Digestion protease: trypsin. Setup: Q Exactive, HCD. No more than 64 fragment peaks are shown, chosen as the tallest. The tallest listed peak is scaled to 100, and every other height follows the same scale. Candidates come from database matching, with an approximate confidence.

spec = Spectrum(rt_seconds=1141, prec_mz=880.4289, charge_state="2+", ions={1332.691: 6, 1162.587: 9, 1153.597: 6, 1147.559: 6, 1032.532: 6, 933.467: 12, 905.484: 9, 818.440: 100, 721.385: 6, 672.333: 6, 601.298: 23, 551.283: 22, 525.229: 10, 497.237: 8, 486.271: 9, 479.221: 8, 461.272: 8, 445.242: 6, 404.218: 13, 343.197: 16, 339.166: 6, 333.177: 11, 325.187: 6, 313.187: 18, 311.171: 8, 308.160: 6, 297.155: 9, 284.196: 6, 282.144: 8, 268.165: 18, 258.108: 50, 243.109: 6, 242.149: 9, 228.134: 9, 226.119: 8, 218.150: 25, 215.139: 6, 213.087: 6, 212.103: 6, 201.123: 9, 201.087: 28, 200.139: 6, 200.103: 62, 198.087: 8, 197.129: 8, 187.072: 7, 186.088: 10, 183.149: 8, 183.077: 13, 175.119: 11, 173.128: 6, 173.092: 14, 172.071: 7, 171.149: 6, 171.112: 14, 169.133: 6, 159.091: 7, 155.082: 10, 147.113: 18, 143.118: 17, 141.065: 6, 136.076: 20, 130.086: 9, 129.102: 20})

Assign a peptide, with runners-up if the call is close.
AEGLGNADVDPGLFADAK
Confidence: near certain

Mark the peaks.
818.440 -> y8; 258.108 -> b3; 201.087 -> b2; 218.150 -> y2; 601.298 -> int PGLFAD; 551.283 -> y5; 129.102 -> y1-H2O; 147.113 -> y1; 268.165 -> int PGL; 143.118 -> int GL-CO; 171.112 -> int GL; 173.092 -> a2; 404.218 -> y4; 183.077 -> b2-H2O; 933.467 -> y9; 333.177 -> y3; 186.088 -> int NA; 525.229 -> b6-NH3; 155.082 -> int PG; 201.123 -> y2-NH3; 228.134 -> int GLG; 130.086 -> y1-NH3; 486.271 -> int PGLFA; 172.071 -> int GN; 187.072 -> int EG; 213.087 -> int DP; 1032.532 -> y10; 243.109 -> int GNA; 200.139 -> y2-H2O; 1147.559 -> y11; 721.385 -> y7

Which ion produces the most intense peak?
The peak at m/z 818.440 is the ion y8, which here means the last 8 residues (PGLFADAK), charge 1+.

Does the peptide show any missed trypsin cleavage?
None present.